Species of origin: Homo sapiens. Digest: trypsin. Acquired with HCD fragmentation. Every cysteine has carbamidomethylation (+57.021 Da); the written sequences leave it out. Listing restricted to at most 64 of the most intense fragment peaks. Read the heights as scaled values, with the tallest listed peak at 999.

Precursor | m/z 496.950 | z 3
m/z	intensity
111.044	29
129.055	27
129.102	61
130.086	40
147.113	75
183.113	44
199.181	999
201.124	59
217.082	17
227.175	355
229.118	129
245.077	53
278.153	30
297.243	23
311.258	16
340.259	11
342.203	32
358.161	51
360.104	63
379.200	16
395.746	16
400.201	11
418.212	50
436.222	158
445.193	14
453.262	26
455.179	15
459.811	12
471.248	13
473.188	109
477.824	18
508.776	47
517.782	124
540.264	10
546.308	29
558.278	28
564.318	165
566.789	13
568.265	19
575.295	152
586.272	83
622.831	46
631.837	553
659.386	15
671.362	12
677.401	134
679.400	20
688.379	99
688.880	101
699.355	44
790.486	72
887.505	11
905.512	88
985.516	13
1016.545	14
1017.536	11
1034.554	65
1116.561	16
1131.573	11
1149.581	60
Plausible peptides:
- LLLDEDLIKGTMK (prob. 99%)
Modified residues: none | Matched intensity: 91% | Backbone bonds with an ion: 12 of 12
Fragment matches: y1-H2O 129.102 | y1-NH3 130.086 | y1 147.113 | a2 199.181 | int(LD-CO) 201.124 | int(DE-CO) 217.082 | b2 227.175 | int(LD) 229.118 | int(DE) 245.077 | y2 278.153 | b3 340.259 | int(LLD) 342.203 | int(LDE) 358.161 | int(DED) 360.104 | y3 379.200 | y7^2 395.746 | y4-H2O 418.212 | y4 436.222 | y8^2 453.262 | int(LLDE) 471.248 | int(LDED) 473.188 | y9-H2O^2 508.776 | y9^2 517.782 | y5-H2O 546.308 | y5 564.318 | y10^2 575.295 | y11-H2O^2 622.831 | y11^2 631.837 | y6-H2O 659.386 | a6 671.362 | y6 677.401 | y12^2 688.379 | y12^2+i 688.880 | b6 699.355 | y7 790.486 | y8-H2O 887.505 | y8 905.512 | y9-H2O 1016.545 | y9-NH3 1017.536 | y9 1034.554 | y10-H2O 1131.573 | y10 1149.581